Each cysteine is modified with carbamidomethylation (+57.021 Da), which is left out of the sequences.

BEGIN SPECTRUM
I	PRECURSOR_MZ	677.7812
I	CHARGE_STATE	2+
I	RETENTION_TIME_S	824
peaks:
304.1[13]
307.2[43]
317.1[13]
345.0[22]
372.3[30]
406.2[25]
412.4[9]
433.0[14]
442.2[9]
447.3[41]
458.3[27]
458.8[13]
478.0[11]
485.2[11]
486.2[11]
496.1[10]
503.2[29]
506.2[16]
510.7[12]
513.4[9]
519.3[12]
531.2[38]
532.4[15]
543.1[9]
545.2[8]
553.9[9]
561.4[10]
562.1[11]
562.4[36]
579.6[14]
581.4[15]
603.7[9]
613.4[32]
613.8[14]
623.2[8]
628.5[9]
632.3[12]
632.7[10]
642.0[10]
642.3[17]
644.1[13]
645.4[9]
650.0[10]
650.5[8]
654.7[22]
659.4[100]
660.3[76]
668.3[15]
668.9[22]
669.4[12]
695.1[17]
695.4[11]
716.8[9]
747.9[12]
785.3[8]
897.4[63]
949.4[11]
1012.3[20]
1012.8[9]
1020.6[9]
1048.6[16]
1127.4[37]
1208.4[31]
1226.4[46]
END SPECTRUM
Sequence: KVDDSDCEVCK, 0.99
Chemical formula: C52H87N15O23S2 | Calculated mass: 1353.5541 Da | Mass error: -4.6 ppm | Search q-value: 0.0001 | Protein: Mesencephalic astrocyte-derived neurotrophic factor homolog (AB1Y20_011520, A0AB34IIG2) | Protein's organism: Prymnesium parvum | Observed mass: 1353.548 Da
Fragment ions: y2+ at 307.2, y3+ at 406.2, b4+ at 458.3, b5+ at 545.2, y10++ at 613.8, a6+ at 632.3, b6-H2O+ at 642.3, precursor-H2O++ at 668.9, y5+ at 695.4, y7+ at 897.4, b8+ at 949.4, y8+ at 1012.3, y9+ at 1127.4, b10+ at 1208.4, y10+ at 1226.4

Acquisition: Species of origin: Prymnesium parvum. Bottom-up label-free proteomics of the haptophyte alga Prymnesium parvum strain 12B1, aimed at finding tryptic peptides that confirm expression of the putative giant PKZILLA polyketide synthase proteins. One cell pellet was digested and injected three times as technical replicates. Cleavage enzyme: trypsin. Spectra from Orbitrap Fusion, fragmentation method CID. The fragment scans are low resolution (about ±0.5 m/z).